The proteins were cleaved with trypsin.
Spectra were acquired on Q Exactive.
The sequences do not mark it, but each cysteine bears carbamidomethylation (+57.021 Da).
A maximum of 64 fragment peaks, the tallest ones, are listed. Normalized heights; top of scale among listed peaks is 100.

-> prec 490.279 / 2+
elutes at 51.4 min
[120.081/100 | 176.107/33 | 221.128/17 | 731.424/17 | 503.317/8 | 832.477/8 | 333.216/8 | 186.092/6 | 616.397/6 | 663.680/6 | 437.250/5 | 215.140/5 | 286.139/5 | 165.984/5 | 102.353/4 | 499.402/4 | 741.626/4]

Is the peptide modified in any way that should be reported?
Nope.

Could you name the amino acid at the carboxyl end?
Lysine, i.e. K.

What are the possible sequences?
FTDLGLSVK
Match probability: 0.99

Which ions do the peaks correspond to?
[(333.22, "y3"), (503.32, "y5"), (616.40, "y6"), (731.42, "y7"), (832.48, "y8"), (215.14, "y4-NH3++"), (221.13, "a2"), (286.14, "internal DLG"), (120.08, "imm F")]

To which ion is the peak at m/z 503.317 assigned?
It is y5 at m/z 503.317: the last 5 residues (GLSVK), charge 1+.